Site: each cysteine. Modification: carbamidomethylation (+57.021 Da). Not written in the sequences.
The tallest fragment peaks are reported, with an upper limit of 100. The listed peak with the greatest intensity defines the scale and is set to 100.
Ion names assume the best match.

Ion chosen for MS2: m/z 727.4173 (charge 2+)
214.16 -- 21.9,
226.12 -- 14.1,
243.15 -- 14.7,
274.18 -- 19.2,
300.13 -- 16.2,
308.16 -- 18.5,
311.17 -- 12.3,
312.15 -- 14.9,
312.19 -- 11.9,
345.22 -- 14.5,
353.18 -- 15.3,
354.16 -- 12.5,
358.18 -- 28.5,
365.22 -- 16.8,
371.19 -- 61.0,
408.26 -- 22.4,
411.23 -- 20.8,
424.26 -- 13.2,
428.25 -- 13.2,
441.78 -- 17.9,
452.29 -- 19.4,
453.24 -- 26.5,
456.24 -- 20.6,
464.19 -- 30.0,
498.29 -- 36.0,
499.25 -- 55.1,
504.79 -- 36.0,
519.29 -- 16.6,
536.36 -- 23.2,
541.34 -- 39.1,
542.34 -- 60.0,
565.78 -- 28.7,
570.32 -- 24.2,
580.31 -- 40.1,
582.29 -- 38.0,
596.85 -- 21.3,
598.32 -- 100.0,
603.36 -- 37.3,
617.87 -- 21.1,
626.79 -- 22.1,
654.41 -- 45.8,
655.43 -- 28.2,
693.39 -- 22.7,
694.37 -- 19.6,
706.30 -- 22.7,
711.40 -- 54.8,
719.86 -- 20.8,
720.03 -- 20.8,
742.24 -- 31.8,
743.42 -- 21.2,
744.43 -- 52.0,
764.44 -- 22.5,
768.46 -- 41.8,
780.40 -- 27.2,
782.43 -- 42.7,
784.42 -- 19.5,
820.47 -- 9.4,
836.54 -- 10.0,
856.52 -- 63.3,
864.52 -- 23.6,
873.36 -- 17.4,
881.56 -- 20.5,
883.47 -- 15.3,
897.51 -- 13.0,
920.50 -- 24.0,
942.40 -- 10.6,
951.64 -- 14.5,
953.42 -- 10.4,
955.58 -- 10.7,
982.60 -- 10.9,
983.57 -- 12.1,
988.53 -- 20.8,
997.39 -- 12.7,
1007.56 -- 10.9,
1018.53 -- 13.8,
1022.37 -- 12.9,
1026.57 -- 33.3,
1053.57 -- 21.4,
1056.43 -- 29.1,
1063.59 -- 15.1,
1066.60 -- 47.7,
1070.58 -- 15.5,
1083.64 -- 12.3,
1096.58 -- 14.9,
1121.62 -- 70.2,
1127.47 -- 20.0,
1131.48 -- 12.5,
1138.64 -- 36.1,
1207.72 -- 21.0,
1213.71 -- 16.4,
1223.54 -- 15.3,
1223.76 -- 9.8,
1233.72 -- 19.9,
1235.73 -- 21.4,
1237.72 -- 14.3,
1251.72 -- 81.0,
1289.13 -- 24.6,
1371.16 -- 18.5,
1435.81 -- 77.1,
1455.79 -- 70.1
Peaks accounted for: 743.42 (y7); 856.52 (y8 +I); 955.58 (y9 +V); 1083.64 (y10 +Q); 371.19 (b3 +QLE); 499.25 (b4 +Q); 598.32 (b5 +V); 711.40 (b6 +I); 782.43 (b7 +A); 1138.64 (b10 +KDL); 1251.72 (b11 +L); 1066.60 (y10-NH3); 353.18 (b3-H2O); 354.16 (b3-NH3); 580.31 (b5-H2O); 693.39 (b6-H2O); 694.37 (b6-NH3); 764.44 (b7-H2O); 1007.56 (b9-H2O); 1121.62 (b10-NH3); 1233.72 (b11-H2O); 214.16 (a2)
Best candidate: QLEQVIAKDLLPS
Estimated probability: 99%
Close rivals: n/a
Modified residues: none; Calculated mass: 1452.8188 Da; Precursor error: +0.9 ppm; Matched intensity: 32%; Backbone bonds with an ion: 7 of 12; Source protein: Fibrinogen alpha chain (FGA, P02671); Location: 203-215; Taxon: Homo sapiens; Measured neutral mass: 1452.820 Da; Peptide ends: one end was not made by the enzyme; Order taken from the database: Q1-E3, K8-L10, P12-S13

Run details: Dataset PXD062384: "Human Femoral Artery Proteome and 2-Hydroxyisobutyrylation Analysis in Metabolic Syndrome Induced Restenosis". The sample is from Homo sapiens. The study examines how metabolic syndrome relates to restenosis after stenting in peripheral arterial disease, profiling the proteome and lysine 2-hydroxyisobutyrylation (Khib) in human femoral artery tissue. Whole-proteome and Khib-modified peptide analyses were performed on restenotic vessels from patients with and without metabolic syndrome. Proteolysis was carried out with trypsin. Instrument = timsTOF Pro. Fragment m/z values are singly charged equivalents where a charge could be assigned, and as recorded otherwise.